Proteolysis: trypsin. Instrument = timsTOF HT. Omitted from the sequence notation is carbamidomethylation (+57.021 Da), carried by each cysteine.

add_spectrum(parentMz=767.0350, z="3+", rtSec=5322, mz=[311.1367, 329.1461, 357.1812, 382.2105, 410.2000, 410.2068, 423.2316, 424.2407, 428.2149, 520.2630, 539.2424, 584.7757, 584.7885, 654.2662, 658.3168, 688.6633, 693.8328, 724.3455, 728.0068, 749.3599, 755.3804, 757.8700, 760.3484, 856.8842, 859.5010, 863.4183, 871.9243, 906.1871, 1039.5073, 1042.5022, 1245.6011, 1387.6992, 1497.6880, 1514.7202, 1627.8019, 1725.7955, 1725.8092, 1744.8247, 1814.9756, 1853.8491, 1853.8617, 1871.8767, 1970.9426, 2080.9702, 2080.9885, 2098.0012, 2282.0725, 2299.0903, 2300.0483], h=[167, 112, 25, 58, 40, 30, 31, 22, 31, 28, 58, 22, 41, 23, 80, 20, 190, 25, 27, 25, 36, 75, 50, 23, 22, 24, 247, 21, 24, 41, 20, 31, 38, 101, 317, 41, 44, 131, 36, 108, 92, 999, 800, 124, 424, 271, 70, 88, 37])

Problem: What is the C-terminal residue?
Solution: Arginine (R).

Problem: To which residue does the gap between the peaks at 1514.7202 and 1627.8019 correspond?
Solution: Difference 113.0817, in line with leucine or isoleucine (L/I) (residue mass 113.0841).

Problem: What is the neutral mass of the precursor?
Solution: 2298.083 Da; that is (m/z − 1.00728) times 3.

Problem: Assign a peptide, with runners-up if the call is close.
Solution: EAQVEDLQAFEHFNAFFTR (prob. 0.99)

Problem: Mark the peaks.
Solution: 423.2316 (y(3)), 755.3804 (y(6)), 1039.5073 (y(8)), 520.2630 (y(8)^2), 584.7757 (y(9)^2), 658.3168 (y(10)^2), 693.8328 (y(11)^2), 1514.7202 (y(12)), 757.8700 (y(12)^2), 1627.8019 (y(13)), 871.9243 (y(14)^2), 1871.8767 (y(15)), 1970.9426 (y(16)), 329.1461 (b(3)), 428.2149 (b(4)), 1497.6880 (y(12)-NH3), 749.3599 (y(12)-NH3^2), 1725.7955 (y(14)-NH3), 1853.8617 (y(15)-H2O), 2080.9885 (y(17)-H2O), 311.1367 (b(3)-H2O), 410.2068 (b(4)-H2O), 539.2424 (b(5)-H2O), 654.2662 (b(6)-H2O), 856.8842 (b(15)-NH3^2), 2299.0903 (p)

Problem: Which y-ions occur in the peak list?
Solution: y3, y6, y8, y9, y10, y11, y12, y13, y14, y15 and y16.